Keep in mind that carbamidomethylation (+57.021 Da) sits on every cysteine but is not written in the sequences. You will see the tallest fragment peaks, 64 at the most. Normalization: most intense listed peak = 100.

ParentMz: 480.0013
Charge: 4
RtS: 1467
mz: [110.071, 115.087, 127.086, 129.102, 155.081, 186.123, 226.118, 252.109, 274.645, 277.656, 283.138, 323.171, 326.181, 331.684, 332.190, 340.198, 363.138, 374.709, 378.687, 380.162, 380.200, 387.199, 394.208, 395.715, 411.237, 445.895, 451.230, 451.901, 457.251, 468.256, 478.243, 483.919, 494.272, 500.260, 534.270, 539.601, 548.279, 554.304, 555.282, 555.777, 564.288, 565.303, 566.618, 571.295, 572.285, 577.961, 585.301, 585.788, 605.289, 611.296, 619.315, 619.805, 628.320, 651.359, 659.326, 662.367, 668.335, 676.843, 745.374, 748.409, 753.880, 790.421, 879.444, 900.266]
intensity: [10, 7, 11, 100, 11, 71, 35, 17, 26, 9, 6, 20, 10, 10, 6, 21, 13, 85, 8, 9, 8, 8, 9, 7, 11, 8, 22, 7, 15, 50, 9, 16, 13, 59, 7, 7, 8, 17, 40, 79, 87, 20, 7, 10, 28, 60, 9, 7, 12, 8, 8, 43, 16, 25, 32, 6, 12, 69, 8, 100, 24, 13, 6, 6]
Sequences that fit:
1. GKPQGPPQQGGHPPPPQGR (confidence 99%)
Chemical formula: C83H129N29O24
Theoretical neutral mass: 1915.9765 Da
Intensity explained: 74%
Bond coverage: 11 of 18
Protein match: Salivary acidic proline-rich phosphoprotein 1/2 (PRH1, P02810)
Position in protein: 89-107
Precursor neutral mass: 1915.976 Da
What each peak is:
y7: 748.409
y11 2+: 564.288
y7 2+: 374.709
y11-NH3 2+: 555.777
b2: 186.123
y13 2+: 676.843
y17 3+: 577.961
y10 2+: 500.260
b5: 468.256
y12-NH3 2+: 619.805
b5-NH3 2+: 226.118
b6-NH3 2+: 274.645
y6: 651.359
y15 2+: 753.880
b5-NH3: 451.230
b7-NH3 2+: 323.171
b6: 565.303
internal GGH: 252.109
y5: 554.304
y14 3+: 483.919
y12 2+: 628.320
y4: 457.251
b8: 790.421
y13-NH3 2+: 668.335
internal GP: 155.081
internal GP-CO: 127.086
b4: 411.237
b7 2+: 331.684
y6 2+: 326.181
imm(H): 110.071
y5 2+: 277.656
b4-NH3: 394.208
b8-NH3 2+: 387.199
b6-NH3: 548.279
y15-NH3 2+: 745.374
b8 2+: 395.715
internal PQG: 283.138
b7: 662.367

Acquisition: The specimen is from Homo sapiens. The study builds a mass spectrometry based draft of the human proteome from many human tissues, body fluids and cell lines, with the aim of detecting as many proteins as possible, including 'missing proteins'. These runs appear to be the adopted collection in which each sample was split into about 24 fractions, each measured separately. Fragment ions were generated by HCD.